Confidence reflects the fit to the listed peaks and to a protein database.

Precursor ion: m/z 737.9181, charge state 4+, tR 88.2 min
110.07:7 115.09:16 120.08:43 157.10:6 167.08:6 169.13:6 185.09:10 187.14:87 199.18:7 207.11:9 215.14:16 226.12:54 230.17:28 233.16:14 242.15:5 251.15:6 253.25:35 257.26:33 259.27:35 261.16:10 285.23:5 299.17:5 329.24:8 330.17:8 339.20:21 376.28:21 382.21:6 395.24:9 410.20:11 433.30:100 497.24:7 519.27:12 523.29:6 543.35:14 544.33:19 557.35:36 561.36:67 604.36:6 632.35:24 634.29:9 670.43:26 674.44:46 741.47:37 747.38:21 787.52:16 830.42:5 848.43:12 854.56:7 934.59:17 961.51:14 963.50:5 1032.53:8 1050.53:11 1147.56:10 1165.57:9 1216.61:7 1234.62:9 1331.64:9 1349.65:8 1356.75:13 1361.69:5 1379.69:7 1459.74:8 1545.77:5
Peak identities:
y1 +K(tmt)	376.28
y2 +G	433.30
y3 +Q	561.36
y4 +I	674.44
y5 +I	787.52
y6 +F	934.59
b2 +TI	215.14
b3 +D	330.17
b8	848.43
b9 +L	961.51
b13	1379.69
y3-H2O	543.35
y3-NH3	544.33
b8-H2O	830.42
b13-H2O	1361.69
b14-NH3	1459.74
b15-H2O	1545.77
a2	187.14
int PS-CO	157.10
int PS-H2O	167.08
int PS	185.09
int PQ	226.12
int IF-CO	233.16
int QL	242.15
int LH	251.15
int IF	261.16
int IQG	299.17
int PQL	339.20
int PNGL	382.21
int PSPQ	410.20
int PNGLH	519.27
int PSPQL	523.29
int PNGLHL	632.35
immonium H	110.07
immonium F	120.08
cleaved tag	230.17
Possible sequences:
1. TIDPNGLHLPSFSPSPQLIFIIQGK(tmt) (90%)
PTMs: a TMT 6/10/11-plex tag on K25; Elemental formula: C135[13C]4H219N32[15N]O37; Calculated monoisotopic mass: 2947.6374 Da; Precursor mass error: +2.0 ppm; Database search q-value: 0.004; Neutral mass: 2947.643 Da; Order not shown by the fragments: T1-I2, P4-H8, P10-S13, P14-I19

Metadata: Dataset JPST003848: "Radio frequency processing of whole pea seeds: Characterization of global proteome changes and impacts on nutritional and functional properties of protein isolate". The sample under study is from Lathyrus oleraceus subsp. oleraceus. Experimental condition: material: seed protein isolate. The digestion used trypsin. The measurements were made on Q Exactive.